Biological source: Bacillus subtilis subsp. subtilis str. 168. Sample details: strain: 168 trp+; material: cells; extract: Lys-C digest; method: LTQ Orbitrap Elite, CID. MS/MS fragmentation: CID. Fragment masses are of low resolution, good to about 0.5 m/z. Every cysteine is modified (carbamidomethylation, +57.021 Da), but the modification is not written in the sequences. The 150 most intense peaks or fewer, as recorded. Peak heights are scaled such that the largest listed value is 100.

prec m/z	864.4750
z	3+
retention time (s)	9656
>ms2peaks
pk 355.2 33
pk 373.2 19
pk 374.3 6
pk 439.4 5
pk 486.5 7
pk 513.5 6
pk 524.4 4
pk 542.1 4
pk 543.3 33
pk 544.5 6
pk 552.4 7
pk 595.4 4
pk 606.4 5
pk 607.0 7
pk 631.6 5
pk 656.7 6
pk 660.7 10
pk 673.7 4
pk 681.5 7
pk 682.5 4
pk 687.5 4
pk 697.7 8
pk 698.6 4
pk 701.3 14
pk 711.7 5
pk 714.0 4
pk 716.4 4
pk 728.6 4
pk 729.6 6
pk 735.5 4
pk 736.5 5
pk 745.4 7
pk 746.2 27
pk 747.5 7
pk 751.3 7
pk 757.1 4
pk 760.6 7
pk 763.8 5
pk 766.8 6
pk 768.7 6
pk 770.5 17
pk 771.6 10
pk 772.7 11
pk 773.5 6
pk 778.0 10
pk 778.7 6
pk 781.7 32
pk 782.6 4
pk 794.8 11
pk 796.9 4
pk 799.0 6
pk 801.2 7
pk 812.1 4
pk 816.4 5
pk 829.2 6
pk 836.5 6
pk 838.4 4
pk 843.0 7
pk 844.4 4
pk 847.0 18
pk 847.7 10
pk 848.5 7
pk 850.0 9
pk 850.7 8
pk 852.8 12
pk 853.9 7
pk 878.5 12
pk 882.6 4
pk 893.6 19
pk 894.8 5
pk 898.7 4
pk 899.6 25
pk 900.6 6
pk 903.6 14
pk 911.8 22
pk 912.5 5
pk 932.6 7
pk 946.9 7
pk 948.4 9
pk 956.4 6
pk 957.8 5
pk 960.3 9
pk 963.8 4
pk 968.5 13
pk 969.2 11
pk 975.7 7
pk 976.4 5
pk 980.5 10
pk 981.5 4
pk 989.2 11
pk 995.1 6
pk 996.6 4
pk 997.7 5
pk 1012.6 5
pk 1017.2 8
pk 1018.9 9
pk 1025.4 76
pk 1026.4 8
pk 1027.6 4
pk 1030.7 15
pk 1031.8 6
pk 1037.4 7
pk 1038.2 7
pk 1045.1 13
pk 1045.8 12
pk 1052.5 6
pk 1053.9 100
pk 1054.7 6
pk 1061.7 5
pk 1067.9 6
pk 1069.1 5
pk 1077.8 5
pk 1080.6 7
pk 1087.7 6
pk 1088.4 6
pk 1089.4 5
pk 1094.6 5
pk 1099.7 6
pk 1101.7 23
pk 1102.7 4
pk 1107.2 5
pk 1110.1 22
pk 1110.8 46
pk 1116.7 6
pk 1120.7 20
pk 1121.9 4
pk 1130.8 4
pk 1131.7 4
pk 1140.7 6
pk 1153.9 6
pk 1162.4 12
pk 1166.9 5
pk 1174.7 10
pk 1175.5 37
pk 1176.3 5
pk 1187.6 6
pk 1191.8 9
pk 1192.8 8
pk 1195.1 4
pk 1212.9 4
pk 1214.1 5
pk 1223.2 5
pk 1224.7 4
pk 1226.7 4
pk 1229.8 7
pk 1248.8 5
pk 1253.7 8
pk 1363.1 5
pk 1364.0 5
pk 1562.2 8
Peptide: IEPVIEIVNIAK(+43.01)QAMENLGIEPK (confidence 0.90)
Modifications: carbamylation on K12 | Molecular formula: C115H195N29O36S | Error: -0.3 ppm | Matched intensity: 47% | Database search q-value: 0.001 | Protein: Peptidase T (pepT, P55179) | Residues: 328-350 | Measured neutral mass: 2590.403 Da | Stretches of unproven order: I1-E2, P3-V4, I7-V8, N9-I10, K12-Q13, P22-K23
Identified fragments:
355.2: y3-H2O
373.2: y3
374.3: y3 M+1
439.4: b4
543.3: y5
544.5: y5 M+1
552.4: b5
681.5: b6
701.3: y12^2
746.2: b13^2
770.5: y7
771.6: y7 M+1
772.7: b14-H2O^2
781.7: b14^2
847.0: b15^2
850.0: y15^2
893.6: b8
899.6: y8
900.6: y8 M+1
911.8: b16^2
968.5: b17^2
1025.4: b18^2
1030.7: y9
1031.8: y9 M+1
1053.9: b19^2
1101.7: y10
1110.1: b20^2
1120.7: b10
1121.9: b10 M+1
1174.7: b21^2
1175.5: y21^2
1191.8: b11
1192.8: b11 M+1